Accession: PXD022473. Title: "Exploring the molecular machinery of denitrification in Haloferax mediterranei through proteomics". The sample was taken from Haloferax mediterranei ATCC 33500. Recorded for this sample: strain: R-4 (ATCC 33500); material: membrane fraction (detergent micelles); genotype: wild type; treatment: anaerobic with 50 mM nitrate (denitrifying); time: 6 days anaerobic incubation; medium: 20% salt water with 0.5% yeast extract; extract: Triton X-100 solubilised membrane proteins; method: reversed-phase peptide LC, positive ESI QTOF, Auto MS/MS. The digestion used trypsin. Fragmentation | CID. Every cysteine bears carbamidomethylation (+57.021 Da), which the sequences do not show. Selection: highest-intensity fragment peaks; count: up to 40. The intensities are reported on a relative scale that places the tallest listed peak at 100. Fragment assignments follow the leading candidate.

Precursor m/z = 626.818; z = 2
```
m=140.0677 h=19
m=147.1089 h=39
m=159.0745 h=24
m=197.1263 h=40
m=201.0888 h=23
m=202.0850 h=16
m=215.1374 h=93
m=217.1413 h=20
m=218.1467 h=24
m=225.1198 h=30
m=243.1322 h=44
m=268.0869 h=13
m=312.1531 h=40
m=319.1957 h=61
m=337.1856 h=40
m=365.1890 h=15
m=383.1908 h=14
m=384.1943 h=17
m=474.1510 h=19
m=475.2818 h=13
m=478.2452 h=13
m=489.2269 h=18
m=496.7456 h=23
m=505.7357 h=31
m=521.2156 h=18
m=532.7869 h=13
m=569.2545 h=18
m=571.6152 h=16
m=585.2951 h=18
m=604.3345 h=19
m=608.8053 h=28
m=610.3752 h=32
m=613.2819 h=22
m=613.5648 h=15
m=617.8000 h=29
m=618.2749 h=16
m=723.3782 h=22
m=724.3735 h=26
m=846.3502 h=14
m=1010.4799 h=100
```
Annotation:
  147.1089 y1
  218.1467 y2
  319.1957 y3
  475.2818 y5
  723.3782 y7
  1010.4799 y10
  505.7357 y10++
  243.1322 b2
  496.7456 y10-H2O++
  225.1198 b2-H2O
  312.1531 b3-H2O
  383.1908 b4-H2O
  613.2819 b6-H2O
  215.1374 a2
  617.8000 precursor-H2O++
  159.0745 int. SA
Sequence: ELSAETM(ox)GVTAK (confidence 90%)
Mods: oxidation on M7
Theoretical neutral mass: 1251.6017 Da
Share of listed intensity explained: 56%
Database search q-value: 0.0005
Protein: Gluconate dehydratase (gnaD, I3R4V0)
Measured neutral mass: 1251.621 Da